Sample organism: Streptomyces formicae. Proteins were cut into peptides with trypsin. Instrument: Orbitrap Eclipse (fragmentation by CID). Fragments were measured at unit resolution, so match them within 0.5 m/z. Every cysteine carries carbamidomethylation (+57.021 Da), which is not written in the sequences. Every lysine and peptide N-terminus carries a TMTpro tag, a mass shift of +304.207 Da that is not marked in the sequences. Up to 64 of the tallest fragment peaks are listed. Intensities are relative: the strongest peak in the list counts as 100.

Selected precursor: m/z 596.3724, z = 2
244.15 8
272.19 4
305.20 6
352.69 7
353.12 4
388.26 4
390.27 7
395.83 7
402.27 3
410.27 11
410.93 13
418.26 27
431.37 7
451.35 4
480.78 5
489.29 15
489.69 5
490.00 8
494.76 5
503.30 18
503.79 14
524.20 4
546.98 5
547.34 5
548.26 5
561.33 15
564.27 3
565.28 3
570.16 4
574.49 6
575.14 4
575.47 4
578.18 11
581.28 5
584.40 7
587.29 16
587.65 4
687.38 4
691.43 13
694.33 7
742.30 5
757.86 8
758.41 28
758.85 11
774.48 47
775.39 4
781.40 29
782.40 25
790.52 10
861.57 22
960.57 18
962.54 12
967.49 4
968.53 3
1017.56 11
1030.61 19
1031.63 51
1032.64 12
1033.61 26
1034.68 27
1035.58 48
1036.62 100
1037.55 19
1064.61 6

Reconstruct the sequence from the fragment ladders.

Precursor m/z 596.3724, charge 2+, neutral mass 1190.730 Da.

In the y series, reading runs from the C-terminus and begins at water plus a proton (19.018):
y? 402.27: +383.25 = a stretch that the mass alone does not identify
y? 687.38: +285.11 = a gap that may be E + R, or V + W (this step gives no order)
y? 774.48: +87.10 = S
MH+ exceeds the last y ion by 417.26, corresponding to L/I with the terminal +304.21

For the b series, read from the N-terminus and start from a proton (1.007):
b1 418.26: +417.25 = L/I with the terminal +304.21
b? 691.43: +273.17 = a gap that may be C(+57.02) + L/I, or S + W (this step gives no order)
b? 790.52: +99.09 = V
b? 861.57: +71.05 = A
b? 960.57: +99.00 = V
b? 1017.56: +56.99 = G
Step from the last b ion to MH+ less water: 156.17 = R

Between the cleavages of b 691.43 and y 687.38, by the precursor mass: 186.07 = a gap that may be W, or A + D, or E + G, or S + V (this step gives no order)

Result: LS{186.07}VAVGR, incomplete where a mass is shown. Any L could be I.

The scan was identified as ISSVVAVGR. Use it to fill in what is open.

SV weighs 186.100, for the gap of 186.07.
Whole peptide: calculated 1190.731 Da, measured 1190.730.

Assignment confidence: 99%
Ions assigned: y4 = 402.27 | y7 = 687.38 | y8 = 774.48 | b1 = 418.26 | b4 = 691.43 | b5 = 790.52 | b6 = 861.57 | b7 = 960.57 | b8 = 1017.56 | b3-H2O = 574.49 | a1 = 390.27 | a3 = 564.27 | parent-H2O++ = 587.29 | y8 isotope = 775.39